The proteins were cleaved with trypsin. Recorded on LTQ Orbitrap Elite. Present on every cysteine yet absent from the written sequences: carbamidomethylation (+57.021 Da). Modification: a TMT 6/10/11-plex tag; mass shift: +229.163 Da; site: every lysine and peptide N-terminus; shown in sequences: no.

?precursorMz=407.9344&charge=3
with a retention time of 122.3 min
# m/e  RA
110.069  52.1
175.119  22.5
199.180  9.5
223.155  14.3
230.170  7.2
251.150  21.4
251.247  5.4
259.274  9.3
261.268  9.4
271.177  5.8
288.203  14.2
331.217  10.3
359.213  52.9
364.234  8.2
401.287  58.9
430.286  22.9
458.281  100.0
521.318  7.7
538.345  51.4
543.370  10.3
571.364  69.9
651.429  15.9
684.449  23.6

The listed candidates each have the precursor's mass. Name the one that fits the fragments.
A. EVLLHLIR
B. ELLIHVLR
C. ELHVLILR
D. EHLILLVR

Candidate A: EVLLHLIR.

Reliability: 99%
Fragment annotation:
- b2, 458.28
- b3, 571.36
- y3, 401.29
- b1, 359.21
- Imm-H, 110.07
- y4, 538.35
- b4, 684.45
- a2, 430.29
- y1, 175.12
- LH internal, 251.15
- y5, 651.43
- LH-CO internal, 223.16
- y2, 288.20
- a1, 331.22
- a3, 543.37
- LLH internal, 364.23
- y4-NH3, 521.32
- cleaved tag, 230.17
- y2-NH3, 271.18